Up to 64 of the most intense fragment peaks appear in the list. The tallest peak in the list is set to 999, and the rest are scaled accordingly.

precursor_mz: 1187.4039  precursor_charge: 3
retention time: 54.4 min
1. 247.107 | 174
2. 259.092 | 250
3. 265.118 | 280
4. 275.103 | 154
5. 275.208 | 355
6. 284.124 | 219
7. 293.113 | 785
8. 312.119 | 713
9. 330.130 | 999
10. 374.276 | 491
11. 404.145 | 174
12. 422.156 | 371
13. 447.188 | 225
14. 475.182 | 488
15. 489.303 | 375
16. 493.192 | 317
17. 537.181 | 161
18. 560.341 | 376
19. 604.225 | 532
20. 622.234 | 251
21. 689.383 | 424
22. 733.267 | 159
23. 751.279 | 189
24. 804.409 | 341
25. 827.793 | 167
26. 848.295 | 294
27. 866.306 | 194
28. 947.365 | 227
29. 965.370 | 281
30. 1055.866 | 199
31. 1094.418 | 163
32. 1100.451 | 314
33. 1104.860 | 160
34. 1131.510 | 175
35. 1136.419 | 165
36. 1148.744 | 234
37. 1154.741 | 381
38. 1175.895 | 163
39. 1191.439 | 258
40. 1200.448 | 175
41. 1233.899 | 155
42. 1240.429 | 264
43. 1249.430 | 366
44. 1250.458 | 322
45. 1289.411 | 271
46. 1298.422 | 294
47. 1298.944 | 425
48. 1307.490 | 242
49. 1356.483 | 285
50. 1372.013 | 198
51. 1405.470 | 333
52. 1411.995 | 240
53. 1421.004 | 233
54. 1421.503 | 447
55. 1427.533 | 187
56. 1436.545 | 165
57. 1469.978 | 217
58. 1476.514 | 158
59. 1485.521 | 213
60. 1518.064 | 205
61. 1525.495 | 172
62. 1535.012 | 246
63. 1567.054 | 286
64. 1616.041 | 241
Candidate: EAEYEEDVEEES[Phospho]EEES[Phospho]EEES[Phospho]EDEADVKK
Certainty: very likely, 95%
PTMs: phosphorylation on S12, phosphorylation on S16 and phosphorylation on S20
Chemical formula: C133H201N30O78P3
Bond coverage: 16 of 27
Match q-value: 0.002
Species: Arabidopsis thaliana
Measured neutral mass: 3559.190 Da
Order taken from the database: E1-E3, S12-E15, S16-E19, S20-E21
Peak assignments: 259.092: internal-EE, 265.118: internal-EY-CO, 275.103: internal-EY-H2O, 275.208: y2, 293.113: internal-EY, 312.119: b3-H2O, 330.130: b3, 374.276: y3, 404.145: internal-EYE-H2O, 422.156: internal-EYE, 475.182: b4-H2O, 489.303: y4, 493.192: b4, 537.181: internal-YEED, 560.341: y5, 604.225: b5-H2O, 622.234: b5, 689.383: y6, 733.267: b6-H2O, 751.279: b6, 804.409: y7, 827.793: y13++, 848.295: b7-H2O, 866.306: b7, 947.365: b8-H2O, 965.370: b8, 1055.866: y17-H3PO4++, 1094.418: b9, 1100.451: y9, 1104.860: y17++, 1131.510: y10-H3PO4, 1154.741: prec-H3PO4+++, 1233.899: y19++, 1249.430: y20-H3PO4++, 1289.411: y20-H2O++, 1298.422: y20++, 1356.483: y22-H3PO4++, 1405.470: y22++, 1421.004: y23-H3PO4++, 1421.503: y23-H3PO4++ isotope, 1469.978: y23++, 1485.521: y24-H3PO4++, 1525.495: y24-H2O++, 1567.054: y25-H3PO4++, 1616.041: y25++

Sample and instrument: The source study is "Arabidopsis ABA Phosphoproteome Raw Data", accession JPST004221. Sample source (organism): Arabidopsis thaliana. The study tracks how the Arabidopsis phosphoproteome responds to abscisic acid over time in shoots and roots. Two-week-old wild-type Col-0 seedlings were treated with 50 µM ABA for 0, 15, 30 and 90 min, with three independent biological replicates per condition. The sample: strain: Col-0; genotype: wild type; material: root; treatment: abscisic acid (ABA); dose: 50 µM; time: 0 min; extract: phosphopeptide enrichment (HAMMOC). The peptides result from digestion with trypsin. How were the spectra acquired? On Q Exactive, using HCD.